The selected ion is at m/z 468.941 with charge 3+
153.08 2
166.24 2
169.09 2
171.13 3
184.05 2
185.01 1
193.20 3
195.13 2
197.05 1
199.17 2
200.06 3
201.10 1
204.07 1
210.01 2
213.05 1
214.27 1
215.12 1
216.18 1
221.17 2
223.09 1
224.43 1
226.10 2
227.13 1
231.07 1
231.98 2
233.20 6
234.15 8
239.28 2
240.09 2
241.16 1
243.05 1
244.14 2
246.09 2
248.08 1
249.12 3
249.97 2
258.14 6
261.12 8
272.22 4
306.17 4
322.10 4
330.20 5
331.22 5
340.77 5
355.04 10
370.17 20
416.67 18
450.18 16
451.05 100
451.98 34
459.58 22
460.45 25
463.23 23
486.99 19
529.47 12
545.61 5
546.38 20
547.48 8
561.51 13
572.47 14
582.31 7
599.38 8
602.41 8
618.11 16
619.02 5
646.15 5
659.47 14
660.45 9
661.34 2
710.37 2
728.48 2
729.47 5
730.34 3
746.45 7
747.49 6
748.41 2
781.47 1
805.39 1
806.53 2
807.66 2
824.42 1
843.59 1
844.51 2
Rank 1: (ac)-KLSDIFLSKPSK
How sure: fairly high, 90%
PTMs: acetylation on the N-terminus
Chemical formula: C65H109N15O19
Explained intensity: 29%
From protein: Transcription regulatory protein SNF2 (SNF2, P22082)
Residues: 1571-1582
Taxon: Saccharomyces cerevisiae
Measured neutral mass: 1403.801 Da
Stretches of unproven order: S3-D4, S8-K9, S11-K12
Peak labels: 234.15 y2 +SK | 331.22 y3 +P | 546.38 y5 +SK | 659.47 y6 +L | 330.20 y6^2 | 460.45 y8^2 +IF | 561.51 y10^2 +SD | 618.11 y11^2 +L | 171.13 b1 +(ac)-K | 599.38 b5 | 746.45 b6 +F | 582.31 b5-17 | 729.47 b6-17 | 463.23 precursor-18^3 | 547.48 y5 isotope

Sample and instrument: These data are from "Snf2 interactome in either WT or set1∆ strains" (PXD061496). The sample was prepared from Saccharomyces cerevisiae. Sample conditions: material: Snf2-GFP affinity purification; extract: GFP nanobody pull-down, in-gel trypsin digest. Enzyme: trypsin. Instrument for these spectra: Orbitrap Fusion. Fragment masses are of low resolution, good to about 0.5 m/z.